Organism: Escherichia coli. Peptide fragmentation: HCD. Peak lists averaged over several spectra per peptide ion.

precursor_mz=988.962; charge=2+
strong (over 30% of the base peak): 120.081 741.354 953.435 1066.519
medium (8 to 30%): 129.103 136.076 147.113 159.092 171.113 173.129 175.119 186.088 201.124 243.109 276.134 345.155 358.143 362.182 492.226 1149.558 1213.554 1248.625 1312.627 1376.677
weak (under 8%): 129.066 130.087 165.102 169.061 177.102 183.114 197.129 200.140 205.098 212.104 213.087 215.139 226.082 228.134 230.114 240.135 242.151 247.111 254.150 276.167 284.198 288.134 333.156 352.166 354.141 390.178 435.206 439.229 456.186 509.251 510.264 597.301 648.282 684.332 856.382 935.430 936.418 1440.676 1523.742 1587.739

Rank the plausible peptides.
GQGFFQVM[+15.9949]LPDGSSAYTR
Posterior probability: 99%
Other contenders: -

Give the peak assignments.
| m/z | ion |
|---|---|
| 120.081 | immonium F |
| 136.076 | immonium Y |
| 169.061 | b2-NH3+ |
| 175.119 | y1+ |
| 177.102 | int(GF-CO) |
| 186.088 | b2+ |
| 200.140 | int(QV-CO) |
| 205.098 | int(GF) |
| 213.087 | int(PD) |
| 226.082 | b3-NH3+ |
| 228.134 | int(QV) |
| 243.109 | b3+ |
| 247.111 | int(VM[+15.9949]) |
| 276.134 | int(FQ) |
| 276.167 | y2+ |
| 333.156 | int(QGF) |
| 352.166 | int(GFF) |
| 362.182 | a4+ |
| 390.178 | b4+ |
| 439.229 | y3+ |
| 510.264 | y4+ |
| 597.301 | y5+ |
| 648.282 | b6-NH3+ |
| 684.332 | y6+ |
| 741.354 | y7+ |
| 856.382 | y8+ |
| 935.430 | y9-H2O+ |
| 936.418 | y9-H2O+ iso1 |
| 953.435 | y9+ |
| 1066.519 | y10+ |
| 1149.558 | y11-CH4SO+ |
| 1213.554 | y11+ |
| 1248.625 | y12-CH4SO+ |
| 1312.627 | y12+ |
| 1376.677 | y13-CH4SO+ |
| 1440.676 | y13+ |
| 1523.742 | y14-CH4SO+ |
| 1587.739 | y14+ |